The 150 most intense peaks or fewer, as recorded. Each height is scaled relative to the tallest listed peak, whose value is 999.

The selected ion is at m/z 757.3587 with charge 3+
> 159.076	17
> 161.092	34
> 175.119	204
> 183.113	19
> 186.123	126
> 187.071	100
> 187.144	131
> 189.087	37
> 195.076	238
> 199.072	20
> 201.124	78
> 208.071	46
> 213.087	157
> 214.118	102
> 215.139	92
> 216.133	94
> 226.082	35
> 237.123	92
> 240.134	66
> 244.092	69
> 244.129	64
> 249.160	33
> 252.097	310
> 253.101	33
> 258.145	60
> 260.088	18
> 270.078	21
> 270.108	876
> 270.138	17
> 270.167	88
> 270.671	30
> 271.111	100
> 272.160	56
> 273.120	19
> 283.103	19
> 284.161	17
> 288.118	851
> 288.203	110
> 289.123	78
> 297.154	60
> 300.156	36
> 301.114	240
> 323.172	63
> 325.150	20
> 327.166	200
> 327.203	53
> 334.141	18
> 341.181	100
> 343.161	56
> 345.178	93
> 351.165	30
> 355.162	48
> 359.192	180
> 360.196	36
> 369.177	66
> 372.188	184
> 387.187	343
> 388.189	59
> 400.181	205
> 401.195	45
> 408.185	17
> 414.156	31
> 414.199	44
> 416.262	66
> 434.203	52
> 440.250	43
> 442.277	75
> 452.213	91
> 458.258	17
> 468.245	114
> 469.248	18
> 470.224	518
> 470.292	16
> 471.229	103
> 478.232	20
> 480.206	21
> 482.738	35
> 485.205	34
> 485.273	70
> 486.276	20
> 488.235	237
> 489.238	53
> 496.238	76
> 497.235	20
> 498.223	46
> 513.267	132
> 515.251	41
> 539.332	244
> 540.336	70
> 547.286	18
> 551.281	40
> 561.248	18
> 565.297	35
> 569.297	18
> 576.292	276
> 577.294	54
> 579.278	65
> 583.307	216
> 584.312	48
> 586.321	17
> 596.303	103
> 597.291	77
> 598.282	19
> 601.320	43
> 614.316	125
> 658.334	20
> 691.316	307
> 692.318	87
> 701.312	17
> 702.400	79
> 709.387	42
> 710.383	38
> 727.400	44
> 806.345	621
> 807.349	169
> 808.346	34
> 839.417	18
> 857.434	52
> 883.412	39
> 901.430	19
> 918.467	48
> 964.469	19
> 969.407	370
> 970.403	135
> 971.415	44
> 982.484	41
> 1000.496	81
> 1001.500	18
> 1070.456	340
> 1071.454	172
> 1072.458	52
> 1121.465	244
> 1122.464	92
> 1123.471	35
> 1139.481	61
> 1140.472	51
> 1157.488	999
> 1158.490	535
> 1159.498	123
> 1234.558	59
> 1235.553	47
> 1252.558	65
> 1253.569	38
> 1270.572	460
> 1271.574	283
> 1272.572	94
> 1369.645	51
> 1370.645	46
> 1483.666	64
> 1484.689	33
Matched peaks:
175.119: y1 +R
288.203: y2 +L
416.262: y3 +Q
576.292: y4 +C(cam)
691.316: y5 +D
806.345: y6 +D
969.407: y7 +Y
485.205: y7++
1070.456: y8 +T
1157.488: y9 +S
1270.572: y10 +L
1369.645: y11 +V
288.118: b3 +(ac)-TSG
387.187: b4 +V
488.235: b5 +T
601.320: b6 +L
658.334: b7 +G
901.430: b9 +EN
1000.496: b10 +V
1139.481: y9-H2O
1252.558: y10-H2O
213.087: b2-H2O
270.108: b3-H2O
369.177: b4-H2O
470.224: b5-H2O
583.307: b6-H2O
883.412: b9-H2O
982.484: b10-H2O
359.192: a4
159.076: internal-GE-CO
161.092: internal-ST-CO
183.113: internal-VT-H2O
186.123: internal-NV-CO
187.071: internal-GE
187.144: internal-TL-CO
189.087: internal-ST
201.124: internal-VT
214.118: internal-NV
215.139: internal-TL
226.082: internal-EN-H2O
240.134: internal-GVT-H2O
244.092: internal-EN
244.129: internal-SGV
258.145: internal-GVT
272.160: internal-TLG
283.103: internal-GEN-H2O
300.156: internal-LGE
301.114: internal-GEN
325.150: internal-ENV-H2O
327.203: internal-NVL
343.161: internal-ENV
345.178: internal-SGVT
400.181: internal-GENV
414.199: internal-LGEN
289.123: b3 isotope
360.196: a4 isotope
388.189: b4 isotope
471.229: b5-H2O isotope
489.238: b5 isotope
577.294: y4 isotope
584.312: b6-H2O isotope
692.318: y5 isotope
807.349: y6 isotope
808.346: y6 2nd isotope
970.403: y7 isotope
971.415: y7 2nd isotope
1001.500: b10 isotope
1071.454: y8 isotope
1072.458: y8 2nd isotope
1158.490: y9 isotope
1159.498: y9 2nd isotope
1253.569: y10-H2O isotope
1271.574: y10 isotope
1272.572: y10 2nd isotope
1370.645: y11 isotope
Candidate: (ac)-TSGVTLGENVLSTYDDC(cam)QLR [0.99]
PTMs: acetylation on the N-terminus and carbamidomethylation on C17 | Monoisotopic mass: 2269.0532 Da | Precursor error: +0.5 ppm | Matched intensity: 71% | Cleavages seen: 16 of 19 | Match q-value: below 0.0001 | From protein: ADF-H domain-containing protein (TRIADDRAFT_57086, B3S0K8) | Protein positions: 2-21

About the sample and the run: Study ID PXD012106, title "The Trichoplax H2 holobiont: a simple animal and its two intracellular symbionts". organism=Trichoplax sp. H2. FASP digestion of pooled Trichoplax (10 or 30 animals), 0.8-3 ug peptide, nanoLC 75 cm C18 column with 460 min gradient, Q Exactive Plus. Sample conditions: material: whole animals. The digestion used trypsin. Fragmentation mode: HCD.